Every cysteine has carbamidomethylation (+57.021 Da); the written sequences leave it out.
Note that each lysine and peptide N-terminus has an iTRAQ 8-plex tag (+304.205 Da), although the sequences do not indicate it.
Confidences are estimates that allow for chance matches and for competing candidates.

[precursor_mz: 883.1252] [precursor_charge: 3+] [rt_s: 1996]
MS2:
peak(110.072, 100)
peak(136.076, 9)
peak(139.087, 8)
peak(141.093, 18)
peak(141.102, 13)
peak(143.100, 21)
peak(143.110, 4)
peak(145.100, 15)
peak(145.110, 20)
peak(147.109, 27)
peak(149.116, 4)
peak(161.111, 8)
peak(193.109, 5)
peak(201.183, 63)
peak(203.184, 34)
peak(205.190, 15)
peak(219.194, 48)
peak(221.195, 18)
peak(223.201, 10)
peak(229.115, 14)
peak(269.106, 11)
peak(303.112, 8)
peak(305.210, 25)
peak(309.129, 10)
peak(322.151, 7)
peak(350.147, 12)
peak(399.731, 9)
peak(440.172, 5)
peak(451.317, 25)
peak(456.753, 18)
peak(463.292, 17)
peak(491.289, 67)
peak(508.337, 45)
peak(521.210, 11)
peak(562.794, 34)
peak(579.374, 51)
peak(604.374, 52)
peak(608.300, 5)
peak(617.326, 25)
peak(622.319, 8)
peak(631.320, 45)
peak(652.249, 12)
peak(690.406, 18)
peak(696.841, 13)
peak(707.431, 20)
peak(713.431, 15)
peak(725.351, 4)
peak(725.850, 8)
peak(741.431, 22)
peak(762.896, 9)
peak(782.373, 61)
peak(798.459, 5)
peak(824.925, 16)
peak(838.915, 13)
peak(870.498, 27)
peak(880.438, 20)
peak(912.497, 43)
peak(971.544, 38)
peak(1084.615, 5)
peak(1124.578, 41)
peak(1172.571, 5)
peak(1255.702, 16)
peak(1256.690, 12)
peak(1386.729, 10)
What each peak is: 451.317 (y1); 508.337 (y2); 579.374 (y3); 707.431 (y4); 870.498 (y5); 971.544 (y6); 1084.615 (y7); 1255.702 (y9); 1386.729 (y10); 491.289 (b1); 604.374 (b2); 741.431 (b3); 798.459 (b4); 399.731 (b4^2); 912.497 (b5); 456.753 (b5^2); 1124.578 (b7); 562.794 (b7^2); 631.320 (b8^2); 696.841 (b9^2); 725.351 (b10^2); 782.373 (b11^2); 838.915 (b12^2); 690.406 (y4-NH3); 622.319 (b8-H2O^2); 880.438 (b13-H2O^2); 463.292 (a1); 713.431 (a3); 269.106 (int(HM)); 303.112 (int(MGN)); 309.129 (int(HGN)); 350.147 (int(PDH)); 440.172 (int(HMGN)); 652.249 (int(PDHMGN)); 110.072 (imm H); 136.076 (imm Y); 305.210 (intact tag)
Rank 1: WLHGNPDHMGNITYQAGK (prob. 99%)
Mods: only the fixed ones | Error: -1.8 ppm | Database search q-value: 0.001

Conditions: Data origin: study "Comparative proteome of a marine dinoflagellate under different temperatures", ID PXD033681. The biological material was derived from Prorocentrum donghaiense. Trizol protein extraction, reduction/alkylation, trypsin digestion, C18 desalting, iTRAQ 8-plex labelling, high-pH reversed-phase fractionation, nano-LC-MS/MS on a Q Exactive. The sample: material: cells; medium: K medium in filtered seawater (30 psu); itraq mix: 19, 22, 25 and 28 °C, two biological replicates each. Digestion: trypsin. The fragmentation method was HCD, and the measurements were made on Q Exactive.